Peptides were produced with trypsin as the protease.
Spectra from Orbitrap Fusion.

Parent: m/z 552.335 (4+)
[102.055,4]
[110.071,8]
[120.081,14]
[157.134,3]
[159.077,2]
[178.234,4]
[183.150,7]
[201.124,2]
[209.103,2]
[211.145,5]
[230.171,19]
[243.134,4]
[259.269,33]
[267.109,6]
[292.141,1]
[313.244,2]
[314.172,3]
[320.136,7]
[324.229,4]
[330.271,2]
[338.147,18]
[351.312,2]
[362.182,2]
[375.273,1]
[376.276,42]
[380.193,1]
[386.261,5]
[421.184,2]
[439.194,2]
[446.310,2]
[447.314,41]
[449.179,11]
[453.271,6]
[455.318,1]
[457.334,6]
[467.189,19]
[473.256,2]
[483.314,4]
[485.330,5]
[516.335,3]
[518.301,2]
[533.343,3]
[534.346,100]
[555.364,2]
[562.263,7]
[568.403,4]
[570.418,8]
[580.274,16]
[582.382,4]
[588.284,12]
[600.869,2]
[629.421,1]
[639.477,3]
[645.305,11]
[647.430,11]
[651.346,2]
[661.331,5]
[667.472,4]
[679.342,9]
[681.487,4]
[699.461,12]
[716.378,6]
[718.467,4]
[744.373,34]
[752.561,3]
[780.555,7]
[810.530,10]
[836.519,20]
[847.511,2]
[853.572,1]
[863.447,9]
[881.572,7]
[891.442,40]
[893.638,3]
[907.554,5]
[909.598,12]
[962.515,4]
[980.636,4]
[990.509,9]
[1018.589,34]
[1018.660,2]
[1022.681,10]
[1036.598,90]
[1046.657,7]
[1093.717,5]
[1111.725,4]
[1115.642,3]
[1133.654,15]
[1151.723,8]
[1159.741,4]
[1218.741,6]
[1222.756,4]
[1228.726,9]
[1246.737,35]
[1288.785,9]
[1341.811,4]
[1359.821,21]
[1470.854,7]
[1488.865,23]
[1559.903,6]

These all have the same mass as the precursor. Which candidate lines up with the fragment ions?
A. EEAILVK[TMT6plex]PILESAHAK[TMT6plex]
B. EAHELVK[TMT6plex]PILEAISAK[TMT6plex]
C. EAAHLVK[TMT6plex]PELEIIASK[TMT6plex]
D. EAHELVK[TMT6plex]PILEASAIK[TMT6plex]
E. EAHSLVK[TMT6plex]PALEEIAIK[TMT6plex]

The answer is B. Matched fragment ions of the b and y series: 3 for A, 16 for B, 5 for C, 14 for D and 2 for E.

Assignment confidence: 99%
Identified fragments: 376.276 y1 +K[TMT6plex] | 447.314 y2 +A | 534.346 y3 +S | 647.430 y4 +I | 718.467 y5 +A | 847.511 y6 +E | 338.147 b3 +EAH | 467.189 b4 +E | 580.274 b5 +L | 679.342 b6 +V | 1036.598 b7 +K[TMT6plex] | 1133.654 b8 +P | 1246.737 b9 +I | 1359.821 b10 +L | 1488.865 b11 +E | 1559.903 b12 +A | 516.335 y3-18 | 629.421 y4-18 | 320.136 b3-18 | 449.179 b4-18 | 562.263 b5-18 | 661.331 b6-18 | 1018.589 b7-18 | 1115.642 b8-18 | 1228.726 b9-18 | 1341.811 b10-18 | 1470.854 b11-18 | 102.055 a1 | 439.194 a4 | 651.346 a6 | 1218.741 a9 | 159.077 int. SA | 183.150 int. PI-28 | 201.124 int. IS | 209.103 int. AH | 211.145 int. PI | 243.134 int. EL | 267.109 int. HE | 314.172 int. LEA | 324.229 int. PIL | 362.182 int. HEL-18 | 380.193 int. HEL | 453.271 int. PILE | 455.318 int. K[TMT6plex]P | 457.334 int. VK[TMT6plex] | 568.403 int. K[TMT6plex]PI | 570.418 int. LVK[TMT6plex] | 667.472 int. LVK[TMT6plex]P | 681.487 int. K[TMT6plex]PIL | 699.461 int. ELVK[TMT6plex] | 110.071 imm H | 230.171 cleaved tag